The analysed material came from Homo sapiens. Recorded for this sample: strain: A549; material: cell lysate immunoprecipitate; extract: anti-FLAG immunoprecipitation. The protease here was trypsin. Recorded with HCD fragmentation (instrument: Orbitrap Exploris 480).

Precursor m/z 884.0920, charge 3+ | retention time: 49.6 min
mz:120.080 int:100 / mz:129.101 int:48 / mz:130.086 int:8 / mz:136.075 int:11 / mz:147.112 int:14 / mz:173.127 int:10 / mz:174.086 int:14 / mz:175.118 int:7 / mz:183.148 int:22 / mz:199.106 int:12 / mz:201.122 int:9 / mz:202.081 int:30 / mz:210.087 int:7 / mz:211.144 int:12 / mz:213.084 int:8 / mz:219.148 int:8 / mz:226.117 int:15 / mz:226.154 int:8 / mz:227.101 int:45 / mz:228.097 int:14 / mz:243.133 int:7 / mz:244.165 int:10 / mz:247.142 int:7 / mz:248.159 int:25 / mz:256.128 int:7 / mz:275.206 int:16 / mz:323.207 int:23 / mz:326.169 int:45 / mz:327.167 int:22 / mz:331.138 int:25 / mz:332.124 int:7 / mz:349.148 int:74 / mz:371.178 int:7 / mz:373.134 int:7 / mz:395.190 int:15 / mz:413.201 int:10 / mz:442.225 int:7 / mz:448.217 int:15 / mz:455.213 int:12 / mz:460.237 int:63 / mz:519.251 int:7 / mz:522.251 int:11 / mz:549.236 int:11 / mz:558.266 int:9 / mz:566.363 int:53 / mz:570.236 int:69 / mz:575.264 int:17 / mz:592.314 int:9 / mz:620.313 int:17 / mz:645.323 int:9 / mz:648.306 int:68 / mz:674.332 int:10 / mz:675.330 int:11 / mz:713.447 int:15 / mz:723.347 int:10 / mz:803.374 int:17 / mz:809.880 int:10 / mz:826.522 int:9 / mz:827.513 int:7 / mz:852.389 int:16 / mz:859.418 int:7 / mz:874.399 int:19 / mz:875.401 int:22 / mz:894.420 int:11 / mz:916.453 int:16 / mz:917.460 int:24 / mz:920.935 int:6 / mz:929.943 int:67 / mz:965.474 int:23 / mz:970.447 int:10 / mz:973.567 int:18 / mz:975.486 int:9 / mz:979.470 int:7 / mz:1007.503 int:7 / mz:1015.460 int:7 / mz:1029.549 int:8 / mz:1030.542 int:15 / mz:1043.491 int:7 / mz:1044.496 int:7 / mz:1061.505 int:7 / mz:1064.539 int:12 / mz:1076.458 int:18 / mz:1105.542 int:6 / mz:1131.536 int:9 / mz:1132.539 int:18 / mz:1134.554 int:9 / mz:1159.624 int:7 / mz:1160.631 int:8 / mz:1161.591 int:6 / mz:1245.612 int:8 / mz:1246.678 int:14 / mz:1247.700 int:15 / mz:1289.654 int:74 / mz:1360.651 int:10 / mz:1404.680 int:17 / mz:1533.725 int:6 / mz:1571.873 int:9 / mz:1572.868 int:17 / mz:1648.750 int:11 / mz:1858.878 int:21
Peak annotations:
| m/z | ion |
|---|---|
| 147.11 | y1+ |
| 275.21 | y2+ |
| 592.31 | y5+ |
| 723.35 | y6+ |
| 852.39 | y7+ |
| 965.47 | y8+ |
| 1064.54 | y9+ |
| 1289.65 | y11+ |
| 645.32 | y11++ |
| 1404.68 | y12+ |
| 1533.73 | y13+ |
| 1648.75 | y14+ |
| 1858.88 | y16+ |
| 929.94 | y16++ |
| 979.47 | y17++ |
| 202.08 | b2+ |
| 349.15 | b3+ |
| 448.22 | b4+ |
| 519.25 | b5+ |
| 129.10 | y1-H2O+ |
| 130.09 | y1-NH3+ |
| 920.94 | y16-H2O++ |
| 331.14 | b3-H2O+ |
| 332.12 | b3-NH3+ |
| 174.09 | a2+ |
| 326.17 | internal-PLD |
| 455.21 | internal-PLDE |
| 570.24 | internal-PLDED |
| 120.08 | imm F |
Best match: NSFVASSVPLDEDPQVIEMMADKK (confident)
Mods: none
Monoisotopic mass: 2649.2666 Da
Backbone bonds with an ion: 17 of 23
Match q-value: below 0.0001
Source protein: Kinesin-like protein KIF14 (KIF14, Q15058)
Position in protein: 172-195
Organism: Homo sapiens
Measured neutral mass: 2649.254 Da